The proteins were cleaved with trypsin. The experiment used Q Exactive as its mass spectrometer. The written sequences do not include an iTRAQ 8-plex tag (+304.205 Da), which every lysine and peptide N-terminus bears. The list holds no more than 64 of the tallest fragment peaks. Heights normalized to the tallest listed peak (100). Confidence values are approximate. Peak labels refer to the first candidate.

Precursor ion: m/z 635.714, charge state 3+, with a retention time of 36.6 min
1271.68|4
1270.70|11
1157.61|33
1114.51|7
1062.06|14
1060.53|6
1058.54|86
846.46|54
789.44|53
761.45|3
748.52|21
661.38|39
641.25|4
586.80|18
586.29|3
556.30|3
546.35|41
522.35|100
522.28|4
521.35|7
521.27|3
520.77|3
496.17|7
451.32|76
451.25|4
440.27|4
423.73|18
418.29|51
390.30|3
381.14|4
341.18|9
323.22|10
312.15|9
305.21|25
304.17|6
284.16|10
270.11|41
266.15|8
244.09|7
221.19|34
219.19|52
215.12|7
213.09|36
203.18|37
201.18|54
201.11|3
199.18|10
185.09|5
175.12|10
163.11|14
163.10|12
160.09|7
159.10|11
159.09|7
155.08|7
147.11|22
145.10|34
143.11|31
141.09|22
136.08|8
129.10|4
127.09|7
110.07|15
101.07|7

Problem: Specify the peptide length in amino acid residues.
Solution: Number of residues: 12.

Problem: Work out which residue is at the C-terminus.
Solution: It is lysine (K).

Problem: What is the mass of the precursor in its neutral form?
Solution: 1904.120 Da, where the mass equals 3 times (m/z − 1.00728).

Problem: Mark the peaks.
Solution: 101.07 Q immonium, 127.09 int(GP-CO), 155.08 int(GP), 185.09 int(PD-CO), 213.09 int(PD), 244.09 int(QD), 270.11 int(GPD), 305.21 intact tag, 312.15 int(PDV), 390.30 a1, 418.29 b1, 451.32 y1, 522.35 y2, 546.35 b2, 661.38 b3, 748.52 y4, 761.45 a4, 789.44 b4, 846.46 b5, 1058.54 b7, 1157.61 b8, 1270.70 b9

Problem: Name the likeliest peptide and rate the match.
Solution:
1) LQDQGPDVLLAK (0.99)

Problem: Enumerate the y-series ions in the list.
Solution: y1, y2 and y4.